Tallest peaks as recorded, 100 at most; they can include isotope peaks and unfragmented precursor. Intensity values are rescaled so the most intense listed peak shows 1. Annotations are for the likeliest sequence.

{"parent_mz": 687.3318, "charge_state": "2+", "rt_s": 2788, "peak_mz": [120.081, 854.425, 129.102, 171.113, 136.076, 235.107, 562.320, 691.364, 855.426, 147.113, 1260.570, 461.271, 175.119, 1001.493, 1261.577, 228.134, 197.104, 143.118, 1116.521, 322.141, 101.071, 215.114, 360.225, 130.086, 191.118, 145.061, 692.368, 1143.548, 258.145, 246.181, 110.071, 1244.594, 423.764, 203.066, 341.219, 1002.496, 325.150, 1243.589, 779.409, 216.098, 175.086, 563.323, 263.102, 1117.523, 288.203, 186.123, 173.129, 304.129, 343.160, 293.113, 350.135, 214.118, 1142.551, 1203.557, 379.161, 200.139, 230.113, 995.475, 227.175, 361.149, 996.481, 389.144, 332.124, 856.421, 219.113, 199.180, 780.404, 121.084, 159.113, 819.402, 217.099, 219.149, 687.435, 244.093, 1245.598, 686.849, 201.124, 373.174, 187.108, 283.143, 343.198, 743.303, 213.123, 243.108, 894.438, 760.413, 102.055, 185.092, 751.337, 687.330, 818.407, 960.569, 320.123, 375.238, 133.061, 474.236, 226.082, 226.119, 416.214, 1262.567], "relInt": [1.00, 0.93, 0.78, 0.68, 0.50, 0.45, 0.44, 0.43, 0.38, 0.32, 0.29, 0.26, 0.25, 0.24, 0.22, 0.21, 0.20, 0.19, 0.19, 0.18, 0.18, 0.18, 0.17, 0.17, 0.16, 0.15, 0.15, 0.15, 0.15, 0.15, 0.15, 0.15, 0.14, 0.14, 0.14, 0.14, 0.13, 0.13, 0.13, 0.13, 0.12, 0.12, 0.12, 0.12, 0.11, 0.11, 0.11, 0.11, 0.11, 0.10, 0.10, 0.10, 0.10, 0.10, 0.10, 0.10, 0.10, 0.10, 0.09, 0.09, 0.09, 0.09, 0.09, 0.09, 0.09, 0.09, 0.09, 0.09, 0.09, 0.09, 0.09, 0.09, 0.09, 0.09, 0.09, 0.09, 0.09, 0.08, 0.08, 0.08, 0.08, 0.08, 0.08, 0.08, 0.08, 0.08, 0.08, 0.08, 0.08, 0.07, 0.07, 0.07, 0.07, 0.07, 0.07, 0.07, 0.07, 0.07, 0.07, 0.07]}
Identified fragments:
ion	m/z
y1 +K	147.113
y2 +V	246.181
y3 +N	360.225
y4 +T	461.271
y5 +T	562.320
y6 +E	691.364
y7 +Y	854.425
y8 +F	1001.493
y9 +N[Deamidated]	1116.521
y10 +S	1203.557
y11 +G	1260.570
b2 +IG	171.113
b3 +S	258.145
b4 +N[Deamidated]	373.174
y1-H2O	129.102
y1-NH3	130.086
y3-NH3	343.198
a2	143.118
p²⁺	687.330
int GS	145.061
int NV-CO	186.123
int SN[Deamidated]	203.066
int NV	214.118
int TN	216.098
int N[Deamidated]F-CO	235.107
int N[Deamidated]F	263.102
int YE	293.113
int SN[Deamidated]F-H2O	332.124
int SN[Deamidated]F	350.135
int TTNV	416.214
immonium E	102.055
immonium F	120.081
immonium Y	136.076
immonium F 13C	121.084
y5 13C	563.323
y6 13C	692.368
y7 13C	855.426
y8 13C	1002.496
y9 13C	1117.523
y11 13C	1261.577
First choice: IGSN[Deamidated]FYETTNVK (0.99)
Chemical formula: C61H92N14O22
Monoisotopic mass: 1372.6511 Da
Mass error: -1.5 ppm
Cleavages seen: 11 of 11
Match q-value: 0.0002
Protein's organism: Drosophila melanogaster
Observed mass: 1372.649 Da
Order not shown by the fragments: none

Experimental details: The sample derives from Drosophila melanogaster. The digest was prepared with trypsin. Spectra were acquired by HCD fragmentation; the instrument was Q Exactive.